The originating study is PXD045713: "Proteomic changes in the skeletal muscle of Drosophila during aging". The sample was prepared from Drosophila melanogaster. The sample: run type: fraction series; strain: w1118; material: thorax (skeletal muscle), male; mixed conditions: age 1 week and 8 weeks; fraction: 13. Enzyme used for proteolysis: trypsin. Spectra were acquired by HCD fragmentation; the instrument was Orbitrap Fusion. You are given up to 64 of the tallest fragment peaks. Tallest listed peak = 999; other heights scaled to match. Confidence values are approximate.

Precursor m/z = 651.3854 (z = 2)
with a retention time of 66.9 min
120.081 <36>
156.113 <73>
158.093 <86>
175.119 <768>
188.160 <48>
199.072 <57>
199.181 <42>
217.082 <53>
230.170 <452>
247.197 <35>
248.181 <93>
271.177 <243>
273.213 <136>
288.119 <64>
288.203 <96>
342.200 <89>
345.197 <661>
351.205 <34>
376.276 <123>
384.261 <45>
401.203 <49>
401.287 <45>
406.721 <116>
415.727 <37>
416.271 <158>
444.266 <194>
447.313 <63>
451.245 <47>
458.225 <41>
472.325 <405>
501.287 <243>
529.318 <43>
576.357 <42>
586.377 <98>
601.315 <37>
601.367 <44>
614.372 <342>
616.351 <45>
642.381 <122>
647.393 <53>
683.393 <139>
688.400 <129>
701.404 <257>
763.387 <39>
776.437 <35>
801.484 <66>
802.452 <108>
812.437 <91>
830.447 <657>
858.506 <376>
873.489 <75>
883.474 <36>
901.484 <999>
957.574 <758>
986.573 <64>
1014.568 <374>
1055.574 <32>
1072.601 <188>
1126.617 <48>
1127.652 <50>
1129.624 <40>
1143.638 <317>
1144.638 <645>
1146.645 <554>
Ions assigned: 175.119 (y1 +R) | 288.203 (y2 +I) | 401.287 (y3 +I) | 472.325 (y4 +A) | 601.367 (y5 +E) | 688.400 (y6 +S) | 801.484 (y7 +L) | 858.506 (y8 +G) | 957.574 (y9 +V) | 345.197 (b1 +(tmt)-D) | 444.266 (b2 +V) | 501.287 (b3 +G) | 614.372 (b4 +L) | 701.404 (b5 +S) | 830.447 (b6 +E) | 901.484 (b7 +A) | 1014.568 (b8 +I) | 1127.652 (b9 +I) | 158.093 (y1-NH3) | 271.177 (y2-NH3) | 384.261 (y3-NH3) | 683.393 (b5-H2O) | 812.437 (b6-H2O) | 883.474 (b7-H2O) | 416.271 (a2) | 586.377 (a4) | 802.452 (a6) | 873.489 (a7) | 986.573 (a8) | 642.381 (p-H2O^2+) | 199.072 (int(SE-H2O)) | 217.082 (int(SE)) | 288.119 (int(SEA)) | 401.203 (int(LSEA)) | 230.170 (tag ion)
Ranking:
  (tmt)-DVGLSEAIIR, high
Theoretical neutral mass: 1300.7554 Da
Intensity explained: 73%
Bonds covered: 9 of 9
Stretches of unproven order: none